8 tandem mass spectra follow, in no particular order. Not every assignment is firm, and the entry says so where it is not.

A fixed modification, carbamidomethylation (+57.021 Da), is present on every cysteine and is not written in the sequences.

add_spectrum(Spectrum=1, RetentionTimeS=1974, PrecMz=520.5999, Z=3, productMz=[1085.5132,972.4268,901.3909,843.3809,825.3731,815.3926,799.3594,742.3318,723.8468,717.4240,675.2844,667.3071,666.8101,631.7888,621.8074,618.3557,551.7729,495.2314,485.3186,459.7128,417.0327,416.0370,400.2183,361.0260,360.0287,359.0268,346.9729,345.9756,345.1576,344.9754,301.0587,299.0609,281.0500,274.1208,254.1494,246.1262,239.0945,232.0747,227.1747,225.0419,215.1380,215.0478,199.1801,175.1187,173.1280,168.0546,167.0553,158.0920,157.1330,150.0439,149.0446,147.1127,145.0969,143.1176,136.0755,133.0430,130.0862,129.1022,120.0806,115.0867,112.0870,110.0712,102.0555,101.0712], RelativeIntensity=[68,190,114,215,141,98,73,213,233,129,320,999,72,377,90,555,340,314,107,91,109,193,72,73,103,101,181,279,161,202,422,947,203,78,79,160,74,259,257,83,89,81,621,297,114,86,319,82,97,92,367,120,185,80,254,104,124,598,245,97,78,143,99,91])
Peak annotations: 175.1187 is y_1, 675.2844 is y_6, 459.7128 is y_8 2+, 495.2314 is y_9 2+, 551.7729 is y_10 2+, 631.7888 is y_11 2+, 667.3071 is y_12 2+, 723.8468 is y_13 2+, 227.1747 is b_2, 158.0920 is y_1-NH3, 901.3909 is y_8-NH3, 972.4268 is y_9-NH3, 1085.5132 is y_10-NH3, 199.1801 is a_2, 345.1576 is internal-LAC, 112.0870 is imm R-NH3, 133.0430 is imm C(cam)
Candidates, best first:
  LLACIASRPGQ[Deamidated]CGR, 0.99
Elemental formula: C63H110N22O20S2
Share of listed intensity explained: 35%
Backbone bonds with an ion: 8 of 13
Protein match: Small ribosomal subunit protein eS8 (RPS8, P62241)
Protein positions: 171-184
Order not shown by the fragments: S7-R8, P9-G13

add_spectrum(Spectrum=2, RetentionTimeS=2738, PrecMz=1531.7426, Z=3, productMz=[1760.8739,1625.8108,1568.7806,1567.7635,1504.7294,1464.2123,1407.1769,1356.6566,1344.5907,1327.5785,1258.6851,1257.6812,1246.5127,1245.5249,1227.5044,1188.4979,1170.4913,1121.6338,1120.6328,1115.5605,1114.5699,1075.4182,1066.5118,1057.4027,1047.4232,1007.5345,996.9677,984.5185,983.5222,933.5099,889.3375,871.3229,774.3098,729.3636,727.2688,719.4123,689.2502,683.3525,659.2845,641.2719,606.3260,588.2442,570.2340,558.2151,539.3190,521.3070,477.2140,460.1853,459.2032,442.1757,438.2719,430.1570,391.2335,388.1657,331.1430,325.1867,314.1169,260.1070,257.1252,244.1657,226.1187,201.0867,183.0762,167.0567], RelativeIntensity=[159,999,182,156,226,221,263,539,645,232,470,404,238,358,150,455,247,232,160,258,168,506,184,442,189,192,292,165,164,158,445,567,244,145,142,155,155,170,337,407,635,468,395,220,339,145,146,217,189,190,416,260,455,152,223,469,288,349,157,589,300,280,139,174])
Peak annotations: 244.1657 is y_2, 391.2335 is y_3, 606.3260 is y_5, 719.4123 is y_6, 983.5222 is y_8, 1114.5699 is y_9, 996.9677 is y_17 2+, 201.0867 is b_2, 460.1853 is b_4, 588.2442 is b_5, 659.2845 is b_6, 774.3098 is b_7, 889.3375 is b_8, 1075.4182 is b_9, 1188.4979 is b_10, 1245.5249 is b_11, 1344.5907 is b_12, 1407.1769 is b_25 2+, 1567.7635 is y_27-H2O 2+, 183.0762 is b_2-H2O, 314.1169 is b_3-H2O, 442.1757 is b_4-H2O, 570.2340 is b_5-H2O, 641.2719 is b_6-H2O, 871.3229 is b_8-H2O, 1057.4027 is b_9-H2O, 1170.4913 is b_10-H2O, 1227.5044 is b_11-H2O, 1327.5785 is b_12-NH3, 1047.4232 is a_9, 226.1187 is internal-PQ, 257.1252 is internal-QQ, 260.1070 is internal-MQ, 325.1867 is internal-VPQ, 331.1430 is internal-AMQ, 388.1657 is internal-MQQ, 430.1570 is internal-QADD, 438.2719 is internal-PQVI, 459.2032 is internal-AMQQ, 539.3190 is internal-PQVIT, 984.5185 is y_8 13C
Candidates, best first:
  EAMQQADDWLGVPQVITPEEIIHPDVDEHSVMTYLSQFPK, 0.90
Elemental formula: C205H310N50O66S2
Share of listed intensity explained: 69%
Backbone bonds with an ion: 18 of 39
Protein match: Filamin-B (FLNB, O75369)
Protein positions: 200-239
Order not shown by the fragments: E1-A2, M3-Q4, P13-H23, P24-D25, V26-V31, T33-Y34, S36-Q37, P39-K40

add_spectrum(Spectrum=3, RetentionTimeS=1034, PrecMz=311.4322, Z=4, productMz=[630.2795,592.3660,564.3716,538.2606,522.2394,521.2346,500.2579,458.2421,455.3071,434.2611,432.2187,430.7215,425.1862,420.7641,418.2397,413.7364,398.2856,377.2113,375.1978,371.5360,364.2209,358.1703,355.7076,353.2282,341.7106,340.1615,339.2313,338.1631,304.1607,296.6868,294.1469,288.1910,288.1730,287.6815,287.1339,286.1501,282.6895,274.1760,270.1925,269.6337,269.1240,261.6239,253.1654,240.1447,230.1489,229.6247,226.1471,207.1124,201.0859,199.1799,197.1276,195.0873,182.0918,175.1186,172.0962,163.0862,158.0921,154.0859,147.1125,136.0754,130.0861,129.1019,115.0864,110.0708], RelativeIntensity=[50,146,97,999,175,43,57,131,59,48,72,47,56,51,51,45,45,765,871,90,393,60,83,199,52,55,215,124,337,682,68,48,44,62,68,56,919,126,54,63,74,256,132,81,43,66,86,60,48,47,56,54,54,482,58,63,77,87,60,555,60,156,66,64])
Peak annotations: 175.1186 is y_1, 304.1607 is y_2, 375.1978 is y_3, 538.2606 is y_4, 269.6337 is y_4 2+, 338.1631 is y_5 2+, 430.7215 is y_7 2+, 377.2113 is y_9 3+, 353.2282 is b_6 2+, 158.0921 is y_1-NH3, 286.1501 is y_2-H2O, 287.1339 is y_2-NH3, 358.1703 is y_3-NH3, 521.2346 is y_4-NH3, 500.2579 is y_8-NH3 2+, 199.1799 is a_2, 195.0873 is internal-GH, 201.0859 is internal-AE, 270.1925 is internal-LR, 398.2856 is internal-LRK, 455.3071 is internal-LRKG, 110.0708 is imm H, 136.0754 is imm Y
Candidates, best first:
  LLRKGHYAER, 0.99
Elemental formula: C55H91N19O14
Share of listed intensity explained: 50%
Backbone bonds with an ion: 7 of 9
Protein match: Histone H2AX (H2AX, P16104)
Protein positions: 34-43
Order not shown by the fragments: L2-R3, K4-G5

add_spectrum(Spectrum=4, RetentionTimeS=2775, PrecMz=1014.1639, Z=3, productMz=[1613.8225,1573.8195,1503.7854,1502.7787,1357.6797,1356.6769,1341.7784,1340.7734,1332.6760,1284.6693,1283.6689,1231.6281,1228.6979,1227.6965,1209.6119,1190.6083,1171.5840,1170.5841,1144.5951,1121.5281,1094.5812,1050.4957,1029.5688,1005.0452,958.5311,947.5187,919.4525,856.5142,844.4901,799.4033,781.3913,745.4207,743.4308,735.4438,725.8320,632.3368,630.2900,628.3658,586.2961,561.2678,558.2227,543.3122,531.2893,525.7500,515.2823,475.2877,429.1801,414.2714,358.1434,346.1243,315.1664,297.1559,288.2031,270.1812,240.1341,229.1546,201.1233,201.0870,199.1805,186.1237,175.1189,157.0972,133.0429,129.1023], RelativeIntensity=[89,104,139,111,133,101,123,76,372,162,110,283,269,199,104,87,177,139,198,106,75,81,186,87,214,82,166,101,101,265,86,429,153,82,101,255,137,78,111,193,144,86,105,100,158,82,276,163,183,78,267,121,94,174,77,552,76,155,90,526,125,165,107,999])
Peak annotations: 175.1189 is y_1, 288.2031 is y_2, 531.2893 is y_4, 632.3368 is y_5, 745.4207 is y_6, 844.4901 is y_7, 958.5311 is y_8, 1029.5688 is y_9, 1144.5951 is y_10, 1231.6281 is y_11, 1332.6760 is y_12, 1502.7787 is y_14, 1573.8195 is y_15, 157.0972 is b_1, 919.4525 is b_7, 1050.4957 is b_8, 525.7500 is b_8 2+, 1121.5281 is b_9, 561.2678 is b_9 2+, 129.1023 is a_1, 315.1664 is internal-SVAG, 133.0429 is imm C(cam), 1503.7854 is y_14 13C
Candidates, best first:
  [Carbamyl]-IYKLNEDMACSVAGITSDANVLTNELR, 0.99
Elemental formula: C127H210N36O46S2
Share of listed intensity explained: 45%
Backbone bonds with an ion: 17 of 26
Protein match: Proteasome subunit alpha type-4 (PSMA4, P25789)
Protein positions: 65-91
Order not shown by the fragments: Y2-D7, C10-V12, G14-I15, N24-E25

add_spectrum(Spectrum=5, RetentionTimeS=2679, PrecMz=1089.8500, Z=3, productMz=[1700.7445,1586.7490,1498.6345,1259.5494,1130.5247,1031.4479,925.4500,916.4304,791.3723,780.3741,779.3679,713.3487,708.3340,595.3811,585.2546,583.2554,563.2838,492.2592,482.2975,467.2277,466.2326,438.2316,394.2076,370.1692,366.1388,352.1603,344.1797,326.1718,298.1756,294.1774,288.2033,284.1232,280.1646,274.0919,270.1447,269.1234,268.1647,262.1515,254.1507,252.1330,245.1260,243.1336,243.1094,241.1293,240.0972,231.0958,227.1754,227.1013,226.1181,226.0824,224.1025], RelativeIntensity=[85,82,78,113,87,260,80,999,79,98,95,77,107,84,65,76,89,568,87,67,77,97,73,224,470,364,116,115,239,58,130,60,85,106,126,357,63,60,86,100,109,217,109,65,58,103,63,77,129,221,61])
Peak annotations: 262.1515 is y_2, 492.2592 is y_4, 708.3340 is y_6, 779.3679 is y_7, 916.4304 is y_8, 1031.4479 is y_9, 1130.5247 is y_10, 1259.5494 is y_11, 1586.7490 is y_14, 243.1094 is b_2, 245.1260 is y_2-NH3, 1498.6345 is y_13-NH3, 226.0824 is b_2-NH3, 252.1330 is internal-TPA-H2O, 270.1447 is internal-TPA, 326.1718 is internal-LTE-H2O, 344.1797 is internal-LTE, 352.1603 is internal-VDH
Candidates, best first:
  NQPGN[Deamidated]TLTEILETPATAQQEVDHATDMVSR, 0.50
  NQPGNTLTEILETPATAQQ[Deamidated]EVDHATDMVSR, 0.15
  NQPGNTLTEILETPATAQ[Deamidated]QEVDHATDMVSR, 0.15
Too few site-determining ions to place the modification firmly.
Protein match: Ras GTPase-activating-like protein IQGAP2 (IQGAP2, Q13576)
Protein positions: 1313-1342

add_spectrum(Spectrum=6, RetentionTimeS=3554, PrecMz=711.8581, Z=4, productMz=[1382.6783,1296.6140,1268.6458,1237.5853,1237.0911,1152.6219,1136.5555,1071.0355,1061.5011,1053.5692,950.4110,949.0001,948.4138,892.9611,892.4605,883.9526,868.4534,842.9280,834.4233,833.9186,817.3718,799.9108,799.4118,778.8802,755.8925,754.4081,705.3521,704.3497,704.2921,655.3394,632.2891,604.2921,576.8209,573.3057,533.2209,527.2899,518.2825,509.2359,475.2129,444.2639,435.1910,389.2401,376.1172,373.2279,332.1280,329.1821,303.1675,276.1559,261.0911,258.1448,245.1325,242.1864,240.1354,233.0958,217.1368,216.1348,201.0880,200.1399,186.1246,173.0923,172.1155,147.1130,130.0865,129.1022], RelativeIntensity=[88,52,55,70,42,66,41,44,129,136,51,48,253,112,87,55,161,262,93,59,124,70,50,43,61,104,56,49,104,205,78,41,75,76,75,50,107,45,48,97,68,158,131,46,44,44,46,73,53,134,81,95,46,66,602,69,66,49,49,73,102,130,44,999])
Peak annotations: 147.1130 is y_1, 276.1559 is y_2, 389.2401 is y_3, 518.2825 is y_4, 655.3394 is y_5, 754.4081 is y_6, 868.4534 is y_7, 1053.5692 is y_9, 527.2899 is y_9 2+, 1152.6219 is y_10, 576.8209 is y_10 2+, 1382.6783 is y_12, 755.8925 is y_13 2+, 799.4118 is y_14 2+, 842.9280 is y_15 2+, 892.4605 is y_16 2+, 949.0001 is y_17 2+, 1071.0355 is y_19 2+, 1136.5555 is y_20 2+, 245.1325 is b_2, 373.2279 is b_3, 444.2639 is b_4, 573.3057 is b_5, 704.3497 is b_6, 948.4138 is b_8, 1061.5011 is b_9, 129.1022 is y_1-H2O, 130.0865 is y_1-NH3, 258.1448 is y_2-H2O, 833.9186 is y_15-H2O 2+, 834.4233 is y_15-NH3 2+, 883.9526 is y_16-NH3 2+, 217.1368 is a_2, 173.0923 is internal-AE-CO, 186.1246 is internal-GK, 200.1399 is internal-KA, 201.0880 is internal-AE, 216.1348 is internal-SK, 233.0958 is internal-EM-CO, 242.1864 is internal-LK, 261.0911 is internal-EM, 303.1675 is internal-SSK, 329.1821 is internal-KAE, 332.1280 is internal-AEM, 376.1172 is internal-MED, 509.2359 is internal-HELE, 799.9108 is y_14 2+ 13C, 892.9611 is y_16 2+ 13C
Candidates, best first:
  MLKAEMEDLVSSKDDVGKNVHELEK, 0.99
Elemental formula: C120H202N32O43S2
Share of listed intensity explained: 84%
Backbone bonds with an ion: 20 of 24
Protein match: Myosin-11 (MYH11, P35749)
Protein positions: 1508-1532
Order not shown by the fragments: M1-L2, E7-D8, G17-K18

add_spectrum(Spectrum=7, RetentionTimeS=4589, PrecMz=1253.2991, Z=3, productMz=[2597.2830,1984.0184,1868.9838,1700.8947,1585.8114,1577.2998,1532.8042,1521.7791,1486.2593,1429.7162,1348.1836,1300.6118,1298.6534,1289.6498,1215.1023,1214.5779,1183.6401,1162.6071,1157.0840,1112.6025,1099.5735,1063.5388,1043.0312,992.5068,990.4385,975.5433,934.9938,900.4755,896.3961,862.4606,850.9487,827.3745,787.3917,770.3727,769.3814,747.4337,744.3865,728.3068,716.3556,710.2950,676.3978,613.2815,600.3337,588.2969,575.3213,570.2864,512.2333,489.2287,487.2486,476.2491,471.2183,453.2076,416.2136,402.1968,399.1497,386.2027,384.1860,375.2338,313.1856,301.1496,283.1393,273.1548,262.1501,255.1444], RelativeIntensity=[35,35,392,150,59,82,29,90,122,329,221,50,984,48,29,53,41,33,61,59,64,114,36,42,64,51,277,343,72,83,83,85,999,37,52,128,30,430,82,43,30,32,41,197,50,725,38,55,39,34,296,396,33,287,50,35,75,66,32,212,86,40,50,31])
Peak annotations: 262.1501 is y_2, 375.2338 is y_3, 676.3978 is y_6, 747.4337 is y_7, 862.4606 is y_8, 975.5433 is y_9, 1112.6025 is y_10, 1183.6401 is y_11, 1532.8042 is y_14, 1700.8947 is y_16, 850.9487 is y_16 2+, 1868.9838 is y_18, 934.9938 is y_18 2+, 1984.0184 is y_19, 992.5068 is y_19 2+, 1043.0312 is y_20 2+, 1099.5735 is y_21 2+, 1157.0840 is y_22 2+, 1298.6534 is y_25 2+, 1348.1836 is y_26 2+, 1429.7162 is y_27 2+, 1486.2593 is y_28 2+, 1521.7791 is y_29 2+, 1585.8114 is y_30 2+, 301.1496 is b_3, 402.1968 is b_4, 489.2287 is b_5, 588.2969 is b_6, 716.3556 is b_7, 787.3917 is b_8, 900.4755 is b_9, 1063.5388 is b_10, 1162.6071 is b_11, 1289.6498 is y_25-H2O 2+, 1577.2998 is y_30-NH3 2+, 283.1393 is b_3-H2O, 384.1860 is b_4-H2O, 471.2183 is b_5-H2O, 570.2864 is b_6-H2O, 769.3814 is b_8-H2O, 770.3727 is b_8-NH3, 273.1548 is a_3, 313.1856 is internal-QAI, 386.2027 is internal-SVQA, 399.1497 is internal-PADD, 416.2136 is internal-TSVQ, 476.2491 is internal-QAIY, 512.2333 is internal-PADDL, 613.2815 is internal-PADDLT
Candidates, best first:
  [Carbamyl]-GSITSVQAIYVPADDLTDPAPATTFAHLDATTVLSR, 0.99
Elemental formula: C165H261N43O57
Share of listed intensity explained: 84%
Backbone bonds with an ion: 24 of 35
Protein match: ATP synthase F(1) complex subunit beta, mitochondrial (ATP5F1B, P06576)
Protein positions: 352-387
Order not shown by the fragments: G1-I3, P12-D14, P19-A20, P21-A22, T23-F25, T31-V33, S35-R36

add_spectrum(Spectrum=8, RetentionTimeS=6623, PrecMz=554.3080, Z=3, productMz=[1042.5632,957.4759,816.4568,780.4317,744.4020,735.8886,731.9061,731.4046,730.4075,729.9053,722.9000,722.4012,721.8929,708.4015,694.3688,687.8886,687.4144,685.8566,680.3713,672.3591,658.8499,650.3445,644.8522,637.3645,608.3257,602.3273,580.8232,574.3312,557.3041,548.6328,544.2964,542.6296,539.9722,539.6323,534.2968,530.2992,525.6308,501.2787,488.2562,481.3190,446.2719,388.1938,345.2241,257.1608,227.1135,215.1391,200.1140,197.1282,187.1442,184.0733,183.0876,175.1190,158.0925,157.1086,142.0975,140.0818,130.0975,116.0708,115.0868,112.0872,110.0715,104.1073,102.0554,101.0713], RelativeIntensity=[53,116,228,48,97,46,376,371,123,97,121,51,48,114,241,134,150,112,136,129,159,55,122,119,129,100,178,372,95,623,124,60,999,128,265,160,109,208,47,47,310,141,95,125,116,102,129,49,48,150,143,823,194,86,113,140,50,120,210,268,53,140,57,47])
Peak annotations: 175.1190 is y_1, 345.2241 is y_3, 446.2719 is y_4, 574.3312 is y_5, 687.4144 is y_6, 816.4568 is y_7, 530.2992 is y_9 2+, 580.8232 is y_10 2+, 637.3645 is y_11 2+, 687.8886 is y_12 2+, 731.4046 is y_13 2+, 200.1140 is b_1, 388.1938 is b_3, 501.2787 is b_4, 602.3273 is b_5, 544.2964 is b_9 2+, 608.3257 is b_10 2+, 658.8499 is b_11 2+, 694.3688 is b_12 2+, 157.1086 is y_1-H2O, 158.0925 is y_1-NH3, 257.1608 is y_2-NH3, 557.3041 is y_5-NH3, 1042.5632 is y_9-NH3, 722.4012 is y_13-H2O 2+, 957.4759 is b_8-NH3, 685.8566 is b_12-NH3 2+, 548.6328 is prec-NH3 3+, 187.1442 is internal-TI-CO, 197.1282 is internal-TI-H2O, 215.1391 is internal-TI, 101.0713 is imm Q, 102.0554 is imm E, 112.0872 is imm R-NH3, 731.9061 is y_13 2+ 13C
Candidates, best first:
  [Carbamyl]-RSTITSREIQTAVR, 0.99
Elemental formula: C67H121N25O24
Share of listed intensity explained: 62%
Backbone bonds with an ion: 12 of 13
Order not shown by the fragments: S6-R7

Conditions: The biological source of the sample is Homo sapiens. Digestion was done with trypsin. The data were collected using HCD fragmentation.